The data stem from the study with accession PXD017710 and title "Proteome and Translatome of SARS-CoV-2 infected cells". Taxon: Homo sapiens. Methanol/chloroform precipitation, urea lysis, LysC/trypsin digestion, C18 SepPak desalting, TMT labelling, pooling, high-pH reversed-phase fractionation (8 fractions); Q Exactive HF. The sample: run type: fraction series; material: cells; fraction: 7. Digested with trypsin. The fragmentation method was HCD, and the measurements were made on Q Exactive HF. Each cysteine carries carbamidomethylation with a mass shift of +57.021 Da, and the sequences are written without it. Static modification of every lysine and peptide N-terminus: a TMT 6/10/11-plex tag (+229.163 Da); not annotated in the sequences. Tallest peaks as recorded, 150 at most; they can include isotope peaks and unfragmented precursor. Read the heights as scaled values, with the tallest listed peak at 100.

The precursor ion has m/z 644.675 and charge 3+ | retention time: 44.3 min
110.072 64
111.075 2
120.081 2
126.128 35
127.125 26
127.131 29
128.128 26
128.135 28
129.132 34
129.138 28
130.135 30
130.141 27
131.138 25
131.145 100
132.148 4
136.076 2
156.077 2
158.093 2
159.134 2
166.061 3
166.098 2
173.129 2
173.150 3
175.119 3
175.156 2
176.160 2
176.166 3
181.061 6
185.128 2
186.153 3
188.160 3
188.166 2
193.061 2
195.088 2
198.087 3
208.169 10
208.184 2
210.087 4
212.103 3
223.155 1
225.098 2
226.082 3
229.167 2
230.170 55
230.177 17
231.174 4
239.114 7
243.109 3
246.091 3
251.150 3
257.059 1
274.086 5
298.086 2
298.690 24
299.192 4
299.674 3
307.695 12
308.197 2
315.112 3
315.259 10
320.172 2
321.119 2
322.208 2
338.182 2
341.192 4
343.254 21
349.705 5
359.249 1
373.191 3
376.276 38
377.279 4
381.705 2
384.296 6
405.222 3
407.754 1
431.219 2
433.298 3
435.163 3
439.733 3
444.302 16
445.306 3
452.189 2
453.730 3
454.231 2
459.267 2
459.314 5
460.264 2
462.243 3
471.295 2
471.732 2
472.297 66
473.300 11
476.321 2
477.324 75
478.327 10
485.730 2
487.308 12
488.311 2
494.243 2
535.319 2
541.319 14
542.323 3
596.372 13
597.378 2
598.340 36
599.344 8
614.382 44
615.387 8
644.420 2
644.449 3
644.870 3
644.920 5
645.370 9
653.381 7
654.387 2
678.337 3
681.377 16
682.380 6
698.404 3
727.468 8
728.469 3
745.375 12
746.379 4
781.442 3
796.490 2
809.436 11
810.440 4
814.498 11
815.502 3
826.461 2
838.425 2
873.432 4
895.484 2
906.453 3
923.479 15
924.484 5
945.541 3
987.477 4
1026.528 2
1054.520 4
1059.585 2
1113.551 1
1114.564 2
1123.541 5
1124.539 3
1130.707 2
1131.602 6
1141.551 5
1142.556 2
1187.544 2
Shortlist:
- LES[Dehydrated]GM[Oxidation]QNMSIHTK (90%)
Formula: C76[13C]8H140N20[15N]2O25S2 | Cleavages seen: 12 of 12 | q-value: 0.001 | From protein: Keratin, type II cytoskeletal 8 (KRT8, P05787) | Precursor neutral mass: 1931.003 Da
Identified fragments:
376.276	y1
477.324	y2
614.382	y3
307.695	y3++
727.468	y4
814.498	y5
407.754	y5++
945.541	y6
1059.585	y7
343.254	b1
472.297	b2
541.319	b3
598.340	b4
745.375	b5
873.432	b6
987.477	b7
359.249	y1-NH3
459.314	y2-H2O
596.372	y3-H2O
298.690	y3-H2O++
796.490	y5-H2O
681.377	b5-CH4SO
809.436	b6-CH4SO
923.479	b7-CH4SO
1054.520	b8-CH4SO
1141.551	b9-CH4SO
1187.544	b9-H2O
315.259	a1
444.302	a2
223.155	IH-CO internal
239.114	HT internal
243.109	QN internal
246.091	NM internal
251.150	IH internal
274.086	S[Dehydrated]GM[Oxidation] internal
320.172	SIH-H2O internal
338.182	SIH internal
110.072	immonium H
230.170	tag ion
126.128	reporter
127.125	reporter
127.131	reporter
128.128	reporter
128.135	reporter
129.132	reporter
129.138	reporter
130.135	reporter
130.141	reporter
131.138	reporter
131.145	reporter
111.075	immonium H 13C
132.148	reporter 13C
231.174	tag ion 13C
299.192	y3-H2O++ 13C
308.197	y3++ 13C
377.279	y1 13C
445.306	a2 13C
473.300	b2 13C
478.327	y2 13C
542.323	b3 13C
597.378	y3-H2O 13C
599.344	b4 13C
615.387	y3 13C
682.380	b5-CH4SO 13C
728.469	y4 13C
746.379	b5 13C
810.440	b6-CH4SO 13C
815.502	y5 13C
924.484	b7-CH4SO 13C
1142.556	b9-CH4SO 13C